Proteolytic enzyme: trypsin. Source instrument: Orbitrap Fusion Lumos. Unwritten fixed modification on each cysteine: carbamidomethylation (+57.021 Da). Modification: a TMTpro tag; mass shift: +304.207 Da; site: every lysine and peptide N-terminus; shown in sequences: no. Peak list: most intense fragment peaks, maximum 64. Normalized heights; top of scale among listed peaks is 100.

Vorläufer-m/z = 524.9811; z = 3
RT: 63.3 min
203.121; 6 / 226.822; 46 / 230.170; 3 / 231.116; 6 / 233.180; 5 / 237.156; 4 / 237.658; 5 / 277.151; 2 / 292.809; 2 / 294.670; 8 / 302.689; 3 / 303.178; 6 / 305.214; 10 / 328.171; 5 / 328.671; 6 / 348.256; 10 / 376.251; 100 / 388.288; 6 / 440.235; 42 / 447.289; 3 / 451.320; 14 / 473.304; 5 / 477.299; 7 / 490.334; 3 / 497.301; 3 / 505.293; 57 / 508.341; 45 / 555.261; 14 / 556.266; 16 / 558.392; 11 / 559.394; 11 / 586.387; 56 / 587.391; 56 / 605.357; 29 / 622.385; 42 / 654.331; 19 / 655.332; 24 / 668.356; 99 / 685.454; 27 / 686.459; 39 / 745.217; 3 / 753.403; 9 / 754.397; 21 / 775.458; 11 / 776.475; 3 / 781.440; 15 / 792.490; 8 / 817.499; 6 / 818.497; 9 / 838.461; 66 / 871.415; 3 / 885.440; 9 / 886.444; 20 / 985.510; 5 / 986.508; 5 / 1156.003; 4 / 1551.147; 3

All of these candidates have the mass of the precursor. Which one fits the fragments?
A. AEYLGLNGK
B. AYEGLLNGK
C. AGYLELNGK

Best fit: A

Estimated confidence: confident, 99%
Peak annotations: 451.320: y1 +K; 508.341: y2 +G; 622.385: y3 +N; 792.490: y5 +GL; 376.251: b1 +A; 505.293: b2 +E; 668.356: b3 +Y; 781.440: b4 +L; 838.461: b5 +G; 490.334: y2-18; 605.357: y3-17; 775.458: y5-17; 348.256: a1; 477.299: a2; 305.214: cleaved tag
Probable co-eluting peptide: APLVMVVDHQR [z=3] - 303.178: y2; 440.235: y3; 473.304: b2; 555.261: y4; 586.387: b3; 654.331: y5; 685.454: b4; 753.403: y6